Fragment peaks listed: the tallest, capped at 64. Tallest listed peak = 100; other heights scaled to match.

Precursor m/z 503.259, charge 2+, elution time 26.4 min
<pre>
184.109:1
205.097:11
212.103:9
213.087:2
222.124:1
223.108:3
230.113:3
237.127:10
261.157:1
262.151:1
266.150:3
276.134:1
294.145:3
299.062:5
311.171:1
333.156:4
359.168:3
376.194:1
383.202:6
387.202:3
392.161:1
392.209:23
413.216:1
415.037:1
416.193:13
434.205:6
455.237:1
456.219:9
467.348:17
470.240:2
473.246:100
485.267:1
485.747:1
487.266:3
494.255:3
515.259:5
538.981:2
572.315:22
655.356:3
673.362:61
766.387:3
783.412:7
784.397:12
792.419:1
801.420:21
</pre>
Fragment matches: y2 = 262.151, y3 = 376.194, y4 = 473.246, y4^2 = 237.127, y5 = 572.315, y6 = 673.362, y7 = 801.420, b2 = 205.097, b3 = 333.156, b4 = 434.205, y3-NH3 = 359.168, y4-H2O = 455.237, y4-NH3 = 456.219, y6-H2O = 655.356, y7-H2O = 783.412, y7-NH3 = 784.397, y7-H2O^2 = 392.209, b4-H2O = 416.193, b5-H2O = 515.259, precursor-H2O^2 = 494.255, internal PN-CO = 184.109, internal PN = 212.103, internal QT = 230.113, internal FQ = 276.134, internal VPN = 311.171
Call: GFQTVPNSR (firm, 99%)
Formula: C43H68N14O14
Theoretical neutral mass: 1004.5039 Da
Backbone bonds with an ion: 6 of 8
Protein: Protocadherin-10 (PCDH10, Q9P2E7)
Protein positions: 52-60
Species: Homo sapiens
Observed mass: 1004.503 Da

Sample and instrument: The sample was prepared from Homo sapiens. The proteins underwent trypsin digestion. The data were collected using HCD fragmentation.